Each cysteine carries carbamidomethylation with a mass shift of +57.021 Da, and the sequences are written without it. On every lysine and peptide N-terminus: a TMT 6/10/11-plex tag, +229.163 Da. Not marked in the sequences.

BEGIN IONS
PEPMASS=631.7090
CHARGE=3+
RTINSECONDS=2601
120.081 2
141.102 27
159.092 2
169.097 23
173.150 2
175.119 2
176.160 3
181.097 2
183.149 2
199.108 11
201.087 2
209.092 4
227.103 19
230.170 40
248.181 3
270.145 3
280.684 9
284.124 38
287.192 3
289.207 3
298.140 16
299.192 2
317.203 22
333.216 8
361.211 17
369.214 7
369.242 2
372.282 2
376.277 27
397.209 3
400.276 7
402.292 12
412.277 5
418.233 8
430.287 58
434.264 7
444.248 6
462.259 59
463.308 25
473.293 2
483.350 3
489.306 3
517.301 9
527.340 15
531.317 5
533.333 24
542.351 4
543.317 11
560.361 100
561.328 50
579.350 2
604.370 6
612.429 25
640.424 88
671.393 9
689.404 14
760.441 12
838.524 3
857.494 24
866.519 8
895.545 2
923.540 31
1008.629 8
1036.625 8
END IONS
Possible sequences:
* SLPLPEGLPAEPSK | secure, 99%
Modified residues: only the fixed ones; Molecular formula: C81[13C]8H147N17[15N]2O25; Mass error: +1.4 ppm; Explained intensity: 72%; Measured neutral mass: 1892.105 Da; Order not fixed by the main ion series: P5-E6
Explained peaks:
- 141.10: PA-CO internal
- 169.10: PA internal
- 199.11: PE-CO internal
- 201.09: AE internal
- 209.09: PE-H2O internal
- 227.10: PE internal
- 230.17: whole tag
- 280.68: y3 2+
- 284.12: PEG internal
- 289.21: a1
- 298.14: PAE internal
- 317.20: b1
- 376.28: y1
- 397.21: LPEG internal
- 402.29: a2
- 412.28: b2-H2O
- 430.29: b2
- 463.31: y2
- 527.34: b3
- 542.35: y3-H2O
- 560.36: y3
- 612.43: a4
- 640.42: b4
- 671.39: y4-H2O
- 689.40: y4
- 760.44: y5
- 838.52: a6
- 857.49: y6
- 866.52: b6
- 895.55: a7
- 923.54: b7
- 1008.63: a8
- 1036.63: b8

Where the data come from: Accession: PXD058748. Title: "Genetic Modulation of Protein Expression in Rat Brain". Sample from Rattus norvegicus. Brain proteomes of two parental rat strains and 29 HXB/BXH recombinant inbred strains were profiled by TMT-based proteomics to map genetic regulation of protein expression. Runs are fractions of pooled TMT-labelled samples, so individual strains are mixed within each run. Recorded for this sample: material: whole brain. Enzyme used for proteolysis: trypsin. Mass spectrometer Orbitrap Fusion, fragmentation HCD.